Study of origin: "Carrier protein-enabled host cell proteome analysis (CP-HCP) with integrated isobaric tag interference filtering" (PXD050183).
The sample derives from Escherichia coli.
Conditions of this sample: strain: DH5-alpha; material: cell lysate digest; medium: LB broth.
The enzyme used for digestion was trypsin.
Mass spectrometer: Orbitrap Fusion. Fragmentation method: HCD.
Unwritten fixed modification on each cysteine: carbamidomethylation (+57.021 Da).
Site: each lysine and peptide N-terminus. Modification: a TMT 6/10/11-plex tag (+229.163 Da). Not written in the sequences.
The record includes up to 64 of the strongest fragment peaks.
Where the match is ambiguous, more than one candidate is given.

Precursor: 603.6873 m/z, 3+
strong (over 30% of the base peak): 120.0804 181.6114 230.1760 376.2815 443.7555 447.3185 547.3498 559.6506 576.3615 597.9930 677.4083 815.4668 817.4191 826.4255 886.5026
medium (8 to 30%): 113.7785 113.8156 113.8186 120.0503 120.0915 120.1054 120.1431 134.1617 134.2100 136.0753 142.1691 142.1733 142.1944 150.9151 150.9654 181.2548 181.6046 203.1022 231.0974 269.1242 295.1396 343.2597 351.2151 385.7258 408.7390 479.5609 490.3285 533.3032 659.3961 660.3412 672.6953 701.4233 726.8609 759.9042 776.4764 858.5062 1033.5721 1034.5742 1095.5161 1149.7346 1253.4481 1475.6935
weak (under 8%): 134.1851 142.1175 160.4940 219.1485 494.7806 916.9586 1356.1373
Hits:
1. IFGPGNAFVTEAK	confident
Theoretical neutral mass: 1808.0238 Da; Mass error: +9.0 ppm; Explained intensity: 43%; Backbone bonds with an ion: 11 of 12; Protein: Histidinol dehydrogenase (hisD, Q8X8T3); Species: Escherichia coli; Order not shown by the fragments: P4-G5
Labelled peaks: 447.32 (y2), 677.41 (y4), 886.50 (b7), 120.08 (imm F), 815.47 (b6), 376.28 (y1), 547.35 (b3), 576.36 (y3), 343.26 (b1), 1033.57 (b8), 490.33 (b2), 701.42 (b5), 776.48 (y5), 858.51 (a7), 231.10 (int TE), 659.40 (y4-H2O)